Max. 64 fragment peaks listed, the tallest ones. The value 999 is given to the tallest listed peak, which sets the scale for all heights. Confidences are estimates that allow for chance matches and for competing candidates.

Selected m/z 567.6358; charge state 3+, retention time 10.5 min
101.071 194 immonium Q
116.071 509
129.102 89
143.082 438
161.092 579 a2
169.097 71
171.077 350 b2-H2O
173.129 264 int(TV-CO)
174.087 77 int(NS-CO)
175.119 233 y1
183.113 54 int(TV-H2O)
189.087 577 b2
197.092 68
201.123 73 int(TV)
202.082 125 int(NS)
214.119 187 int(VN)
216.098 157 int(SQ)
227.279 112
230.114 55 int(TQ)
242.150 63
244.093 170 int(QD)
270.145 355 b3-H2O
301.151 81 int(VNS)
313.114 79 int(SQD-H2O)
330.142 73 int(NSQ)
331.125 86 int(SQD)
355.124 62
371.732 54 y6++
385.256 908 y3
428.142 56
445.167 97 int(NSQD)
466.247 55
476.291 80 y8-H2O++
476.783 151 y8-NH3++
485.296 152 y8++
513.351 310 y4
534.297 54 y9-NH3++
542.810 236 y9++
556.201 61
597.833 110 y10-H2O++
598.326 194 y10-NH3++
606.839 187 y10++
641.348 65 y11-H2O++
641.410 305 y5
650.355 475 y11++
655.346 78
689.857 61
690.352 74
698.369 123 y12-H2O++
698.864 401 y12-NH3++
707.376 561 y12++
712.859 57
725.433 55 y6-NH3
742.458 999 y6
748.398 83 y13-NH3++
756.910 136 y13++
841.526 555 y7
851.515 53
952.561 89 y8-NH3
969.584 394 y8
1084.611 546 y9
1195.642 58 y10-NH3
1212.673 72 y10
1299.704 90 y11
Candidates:
1. STVNSQDQVTQKPLR, 0.99
Formula: C70H121N23O26
Calculated monoisotopic mass: 1699.8853 Da
Error: +0.2 ppm
Matched intensity: 86%
Bonds covered: 12 of 14
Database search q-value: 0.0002
Precursor neutral mass: 1699.886 Da
Peptide ends: one end was not made by the enzyme

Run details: Digestion was done with trypsin. Peptides were fragmented with HCD.